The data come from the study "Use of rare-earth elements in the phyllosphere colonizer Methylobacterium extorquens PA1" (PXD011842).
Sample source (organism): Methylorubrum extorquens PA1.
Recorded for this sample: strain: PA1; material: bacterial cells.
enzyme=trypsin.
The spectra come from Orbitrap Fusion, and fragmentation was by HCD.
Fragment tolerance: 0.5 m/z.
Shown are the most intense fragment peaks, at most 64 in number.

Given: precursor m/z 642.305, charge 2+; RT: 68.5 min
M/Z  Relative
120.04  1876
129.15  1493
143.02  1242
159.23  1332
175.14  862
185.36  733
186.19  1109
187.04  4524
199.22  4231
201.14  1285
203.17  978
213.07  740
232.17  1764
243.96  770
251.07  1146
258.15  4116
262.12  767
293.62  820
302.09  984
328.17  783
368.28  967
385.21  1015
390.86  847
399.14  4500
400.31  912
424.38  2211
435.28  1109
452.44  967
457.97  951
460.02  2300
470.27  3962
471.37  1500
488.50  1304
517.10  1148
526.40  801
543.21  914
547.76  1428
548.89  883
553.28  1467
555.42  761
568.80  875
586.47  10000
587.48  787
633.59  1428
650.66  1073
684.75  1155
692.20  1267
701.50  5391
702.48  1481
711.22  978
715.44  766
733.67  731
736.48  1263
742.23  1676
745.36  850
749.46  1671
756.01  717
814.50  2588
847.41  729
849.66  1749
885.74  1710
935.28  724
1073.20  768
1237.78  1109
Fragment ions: 159.23 is W immonium; 175.14 is y1; 185.36 is a2; 213.07 is b2; 232.17 is y2; 399.14 is b4; 452.44 is b5-H2O; 470.27 is b5; 555.42 is a6; 586.47 is y5; 587.48 is y5 isotope; 633.59 is parent-H2O^2+; 701.50 is y6; 702.48 is y6 isotope; 814.50 is y7; 885.74 is y8
Top hit: [Gln->pyro-Glu]-QTGEAIDPAWGR
Assignment confidence: 0.99
Close rivals: none close
Modifications: cyclisation to pyroglutamate on the N-terminus
Chemical formula: C56H82N16O19
Theoretical neutral mass: 1282.5942 Da
Protein: NADH-quinone oxidoreductase (KEC54_06145, A0AAX3WHX7)
Protein's organism: Methylorubrum extorquens
Measured neutral mass: 1282.595 Da
Order not shown by the fragments: Q1-T2, G3-E4, P8-W10